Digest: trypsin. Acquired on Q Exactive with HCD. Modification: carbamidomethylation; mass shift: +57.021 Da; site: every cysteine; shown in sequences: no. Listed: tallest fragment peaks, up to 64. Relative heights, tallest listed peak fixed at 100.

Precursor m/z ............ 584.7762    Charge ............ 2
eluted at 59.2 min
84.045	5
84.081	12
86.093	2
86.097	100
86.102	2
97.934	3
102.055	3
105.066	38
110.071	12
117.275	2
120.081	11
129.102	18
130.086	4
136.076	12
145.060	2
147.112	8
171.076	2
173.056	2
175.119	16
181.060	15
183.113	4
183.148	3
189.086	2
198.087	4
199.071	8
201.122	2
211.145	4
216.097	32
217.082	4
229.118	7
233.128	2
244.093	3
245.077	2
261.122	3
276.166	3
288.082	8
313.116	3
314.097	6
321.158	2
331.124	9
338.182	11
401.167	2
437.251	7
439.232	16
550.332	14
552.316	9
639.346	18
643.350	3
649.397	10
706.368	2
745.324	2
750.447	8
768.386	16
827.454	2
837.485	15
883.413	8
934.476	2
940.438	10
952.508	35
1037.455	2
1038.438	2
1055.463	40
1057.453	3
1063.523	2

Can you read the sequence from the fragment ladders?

Precursor: m/z 584.7762; charge: 2+; neutral mass: 1167.538 Da.

y ladder from the C-terminus, baseline water + proton = 19.018:
y1 175.119: +156.101 = R
y2 276.166: +101.047 = T
y3 439.232: +163.066 = Y
y4 552.316: +113.084 = L/I
y5 639.346: +87.030 = S
y6 768.386: +129.040 = E
y7 883.413: +115.027 = D
y8 940.438: +57.025 = G
y9 1055.463: +115.025 = tentatively D
Subtract the last y ion from the whole peptide (MH+): 113.08 = L/I

From a start of one proton (1.007), the b ions read from the N-terminal end:
b2 229.118: +228.111 = a mass that would fit D + L/I, or E + V, or M + P
b4 401.167: +172.049 = a mass that would fit D + G

Sequence with mass gaps: L<gap 115.025>GDESLYTR. L = Leu or Ile.

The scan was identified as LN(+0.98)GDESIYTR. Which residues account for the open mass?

N(+0.98) accounts for the 115.025 gap (calc. 115.027).
Its calculated mass is 1167.541 Da, and the precursor gives 1167.538.

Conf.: almost certain, 99%
Annotated peaks: 175.119 y1 +R | 276.166 y2 +T | 439.232 y3 +Y | 552.316 y4 +I | 639.346 y5 +S | 768.386 y6 +E | 883.413 y7 +D | 940.438 y8 +G | 1055.463 y9 +N(+0.98) | 229.118 b2 +LN(+0.98) | 401.167 b4 +GD | 1037.455 y9-H2O | 1038.438 y9-NH3 | 201.122 a2 | 145.060 internal N(+0.98)G-CO | 173.056 internal N(+0.98)G | 189.086 internal ES-CO | 199.071 internal ES-H2O | 217.082 internal ES | 245.077 internal DE | 288.082 internal N(+0.98)GD | 84.045 immonium E-H2O | 86.097 immonium L/I | 102.055 immonium E | 136.076 immonium Y